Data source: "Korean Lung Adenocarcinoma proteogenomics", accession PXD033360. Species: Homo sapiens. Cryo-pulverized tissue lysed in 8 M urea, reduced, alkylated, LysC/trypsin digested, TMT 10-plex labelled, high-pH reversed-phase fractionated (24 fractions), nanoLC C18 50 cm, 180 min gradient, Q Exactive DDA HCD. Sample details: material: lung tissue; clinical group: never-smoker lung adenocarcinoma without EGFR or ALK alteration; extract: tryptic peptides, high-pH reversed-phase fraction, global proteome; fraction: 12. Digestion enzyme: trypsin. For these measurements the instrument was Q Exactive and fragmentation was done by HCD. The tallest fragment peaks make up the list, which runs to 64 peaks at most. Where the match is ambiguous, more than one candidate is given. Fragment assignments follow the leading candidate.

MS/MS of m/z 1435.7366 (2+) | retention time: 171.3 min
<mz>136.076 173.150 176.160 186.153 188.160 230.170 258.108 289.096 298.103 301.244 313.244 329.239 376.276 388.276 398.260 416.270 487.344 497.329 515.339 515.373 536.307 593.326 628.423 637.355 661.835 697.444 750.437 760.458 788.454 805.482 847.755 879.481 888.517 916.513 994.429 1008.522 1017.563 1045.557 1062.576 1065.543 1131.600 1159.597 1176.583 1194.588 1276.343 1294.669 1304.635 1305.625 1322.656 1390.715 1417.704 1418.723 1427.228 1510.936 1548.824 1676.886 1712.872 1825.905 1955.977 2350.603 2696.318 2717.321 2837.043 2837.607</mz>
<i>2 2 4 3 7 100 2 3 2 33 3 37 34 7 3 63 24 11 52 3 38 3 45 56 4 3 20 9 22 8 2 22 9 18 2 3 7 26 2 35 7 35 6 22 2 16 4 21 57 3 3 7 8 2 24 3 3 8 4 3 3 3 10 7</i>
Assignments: 230.170 intact tag, 416.270 b2+, 1322.656 b9+, 637.355 y3+, 515.339 b3+, 628.423 b4+, 536.307 y2+, 329.239 b1+, 1065.543 y7+, 1159.597 b8+, 376.276 y1+, 301.244 a1+, 1045.557 b7+, 487.344 a3+, 1548.824 b11+, 1194.588 y8+, 788.454 b5+, 879.481 y5+, 1305.625 b9-NH3+, 750.437 y4+, 916.513 b6+, 1294.669 a9+, 497.329 b3-H2O+, 760.458 a5+, 888.517 a6+, 1825.905 y13+, 1427.228 parent-NH3++, 388.276 a2+, 1418.723 b10-NH3+, 1131.600 a8+, 1017.563 a7+, 1176.583 y8-H2O+, 1676.886 b12+, 289.096 internal C[Carbamidomethyl]Q, 1008.522 y6+, 398.260 b2-H2O+, 258.108 internal QE, 136.076 Imm-Y
Assignment: [TMT6plex]-VSVLC[Carbamidomethyl]QENYLIQEGEEITC[Carbamidomethyl]K[TMT6plex], probability 0.99
Theoretical neutral mass: 2869.4607 Da
Precursor error: -0.7 ppm
Explained intensity: 90%
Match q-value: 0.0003
Protein match: Complement factor H (CFH, P08603)
Location: 835-854
Species: Homo sapiens
Observed mass: 2869.459 Da